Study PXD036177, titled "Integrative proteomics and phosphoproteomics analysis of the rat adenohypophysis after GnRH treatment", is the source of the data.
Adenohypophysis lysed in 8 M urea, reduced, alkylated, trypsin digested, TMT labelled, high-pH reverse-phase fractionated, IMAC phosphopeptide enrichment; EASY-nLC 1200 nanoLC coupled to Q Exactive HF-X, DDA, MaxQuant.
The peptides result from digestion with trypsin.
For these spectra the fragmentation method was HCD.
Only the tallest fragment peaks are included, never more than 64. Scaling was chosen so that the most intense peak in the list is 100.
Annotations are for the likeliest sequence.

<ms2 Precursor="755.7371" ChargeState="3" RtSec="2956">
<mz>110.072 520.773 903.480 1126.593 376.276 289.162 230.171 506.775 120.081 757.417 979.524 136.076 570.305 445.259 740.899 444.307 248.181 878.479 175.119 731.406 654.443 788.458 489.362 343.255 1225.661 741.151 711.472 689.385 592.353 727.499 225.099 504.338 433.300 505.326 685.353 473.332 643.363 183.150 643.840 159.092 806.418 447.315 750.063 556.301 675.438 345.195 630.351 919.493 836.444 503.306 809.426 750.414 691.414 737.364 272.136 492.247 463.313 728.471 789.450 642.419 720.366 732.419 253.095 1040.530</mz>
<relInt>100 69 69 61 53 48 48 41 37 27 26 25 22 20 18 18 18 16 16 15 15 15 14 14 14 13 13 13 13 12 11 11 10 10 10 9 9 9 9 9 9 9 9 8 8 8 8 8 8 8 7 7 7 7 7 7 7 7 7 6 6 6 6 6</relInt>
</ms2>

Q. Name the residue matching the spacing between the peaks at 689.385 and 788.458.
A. With a residue mass of 99.068, valine (V) matches the gap of 99.073.

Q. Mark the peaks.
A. 110.072 = immonium H, 120.081 = immonium F, 175.119 = y1+, 225.099 = int(DH-CO), 230.171 = tag ion, 253.095 = int(DH), 272.136 = y2-NH3+, 289.162 = y2+, 445.259 = b2+, 520.773 = b7++, 570.305 = b8++, 643.840 = b9++, 685.353 = b10-H2O++, 689.385 = b4+, 731.406 = y6+, 750.063 = prec-NH3+++, 788.458 = b5+, 809.426 = b12-H2O++, 878.479 = y7+, 903.480 = b6+, 979.524 = y8+, 1040.530 = b7+, 1126.593 = y9+, 1225.661 = y10+

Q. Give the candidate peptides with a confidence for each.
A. (tmt)-SQPFVDHVFTFTILDNR (99%)

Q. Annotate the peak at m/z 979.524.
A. m/z 979.524: y8+, the last 8 residues (TFTILDNR), charge 1+.

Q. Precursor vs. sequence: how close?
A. That is an error of +4.5 ppm, since the calculated m/z is 755.7337.

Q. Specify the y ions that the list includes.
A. y1, y2, y6, y7, y8, y9 and y10.

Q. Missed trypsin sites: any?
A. It has none.